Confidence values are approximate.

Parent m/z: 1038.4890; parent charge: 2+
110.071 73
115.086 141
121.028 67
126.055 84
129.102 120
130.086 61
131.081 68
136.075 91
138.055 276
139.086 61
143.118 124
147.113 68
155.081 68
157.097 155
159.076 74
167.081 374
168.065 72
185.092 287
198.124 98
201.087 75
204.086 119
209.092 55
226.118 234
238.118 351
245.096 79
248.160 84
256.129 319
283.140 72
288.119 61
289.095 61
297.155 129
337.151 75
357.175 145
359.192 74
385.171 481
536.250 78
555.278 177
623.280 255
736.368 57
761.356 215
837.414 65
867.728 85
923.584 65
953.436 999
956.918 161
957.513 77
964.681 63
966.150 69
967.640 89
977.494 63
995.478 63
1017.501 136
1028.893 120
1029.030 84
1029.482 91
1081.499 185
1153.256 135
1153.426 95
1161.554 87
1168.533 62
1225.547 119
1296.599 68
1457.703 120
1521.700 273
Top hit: AVPSAEPQAGSPM[+15.9949]TLSC[+57.0215]QTK (98%)
Elemental formula: C85H142N24O32S2 | Calculated monoisotopic mass: 2074.9663 Da | Bond coverage: 12 of 19 | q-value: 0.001 | Source protein: Fc receptor-like A (FCRLA, Q7L513) | Observed mass: 2074.963 Da
What each peak is:
110.071 73 n/a
115.086 141 n/a
121.028 67 n/a
126.055 84 n/a
129.102 120 y1-H2O+
130.086 61 y1-NH3+
131.081 68 n/a
136.075 91 n/a
138.055 276 n/a
139.086 61 n/a
143.118 124 a2+
147.113 68 y1+
155.081 68 n/a
157.097 155 n/a
159.076 74 n/a
167.081 374 n/a
168.065 72 n/a
185.092 287 n/a
198.124 98 n/a
201.087 75 n/a
204.086 119 n/a
209.092 55 n/a
226.118 234 n/a
238.118 351 int PSA-H2O
245.096 79 n/a
248.160 84 y2+
256.129 319 int PSA
283.140 72 n/a
288.119 61 int SAE
289.095 61 n/a
297.155 129 int PQA
337.151 75 n/a
357.175 145 n/a
359.192 74 y3-NH3+
385.171 481 int PSAE
536.250 78 y4+
555.278 177 b6+
623.280 255 y5+
736.368 57 y6+
761.356 215 y14++
837.414 65 y7+
867.728 85 n/a
923.584 65 n/a
953.436 999 y18++
956.918 161 n/a
957.513 77 n/a
964.681 63 n/a
966.150 69 n/a
967.640 89 n/a
977.494 63 n/a
995.478 63 b11+
1017.501 136 y9-CH4SO+
1028.893 120 n/a
1029.030 84 n/a
1029.482 91 precursor-H2O++
1081.499 185 y9+
1153.256 135 n/a
1153.426 95 n/a
1161.554 87 y11-CH4SO+
1168.533 62 y10+
1225.547 119 y11+
1296.599 68 y12+
1457.703 120 y14-CH4SO+
1521.700 273 y14+

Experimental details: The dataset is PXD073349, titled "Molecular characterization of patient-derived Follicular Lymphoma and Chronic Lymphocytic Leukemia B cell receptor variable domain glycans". Species: Homo sapiens. The study characterises N-glycans occupying variable domain glycosylation sites of B cell receptors from patient-derived follicular lymphoma tumours, with chronic lymphocytic leukemia B cell clones as comparators. Immunoglobulins (IgG and IgM BCRs) were separated on gels and bands were digested and analysed by glycopeptide LC-MS; molecular dynamics relates glycan processing to site accessibility. Gel bands reduced (DTT), alkylated (iodoacetamide), in-gel trypsin digestion, optionally followed by endo Glu-C; C18 nanoHPLC (50 cm) coupled to Orbitrap Exploris 480, DDA Top20 HCD with HexNAc oxonium (204.087) triggered stepped-energy MS2. Experimental condition: material: B cell receptor immunoglobulin (gel band); isotype: IgG. Digestion protease: trypsin. Instrument | Orbitrap Exploris 480.